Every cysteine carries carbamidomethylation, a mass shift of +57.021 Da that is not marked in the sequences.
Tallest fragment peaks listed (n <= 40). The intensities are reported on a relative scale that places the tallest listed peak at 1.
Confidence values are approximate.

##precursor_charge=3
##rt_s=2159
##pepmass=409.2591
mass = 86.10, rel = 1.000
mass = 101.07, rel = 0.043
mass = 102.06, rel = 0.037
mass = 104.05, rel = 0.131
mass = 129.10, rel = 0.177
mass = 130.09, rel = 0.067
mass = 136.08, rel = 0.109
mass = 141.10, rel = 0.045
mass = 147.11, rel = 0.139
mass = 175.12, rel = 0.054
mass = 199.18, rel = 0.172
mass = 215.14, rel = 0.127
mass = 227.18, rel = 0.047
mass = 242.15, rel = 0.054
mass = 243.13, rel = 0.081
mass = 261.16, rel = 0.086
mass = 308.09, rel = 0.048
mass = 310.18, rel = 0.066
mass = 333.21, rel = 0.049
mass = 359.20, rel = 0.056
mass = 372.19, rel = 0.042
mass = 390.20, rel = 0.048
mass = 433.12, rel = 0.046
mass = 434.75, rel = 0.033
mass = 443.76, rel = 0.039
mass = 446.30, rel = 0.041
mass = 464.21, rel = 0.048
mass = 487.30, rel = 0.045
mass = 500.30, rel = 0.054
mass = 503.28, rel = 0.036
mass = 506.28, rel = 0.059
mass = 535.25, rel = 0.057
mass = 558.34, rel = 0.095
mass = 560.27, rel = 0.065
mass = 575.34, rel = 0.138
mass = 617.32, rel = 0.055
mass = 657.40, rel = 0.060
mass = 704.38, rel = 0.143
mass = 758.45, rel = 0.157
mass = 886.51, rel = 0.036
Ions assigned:
y1 175.12
y3 359.20
y4 487.30
y5 558.34
y6 657.40
y7 758.45
y8 886.51
y8^2 443.76
y9^2 500.30
b2 227.18
y8-18^2 434.75
a2 199.18
internal-LQ 242.15
imm. L/I 86.10
imm. Q 101.07
Candidate sequences: {"ILLQTVAKPSR": "very strong, 99%"}
Elemental formula: C55H100N16O15; Monoisotopic mass: 1224.7554 Da; Mass error: +0.1 ppm; Bond coverage: 8 of 10; Stretches of unproven order: P9-S10

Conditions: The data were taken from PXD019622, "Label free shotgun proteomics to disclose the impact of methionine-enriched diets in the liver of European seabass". Taxon: Dicentrarchus labrax. Sample details: material: liver; time: 85 days of feeding. Proteins were digested with trypsin. Spectra were acquired on Q Exactive.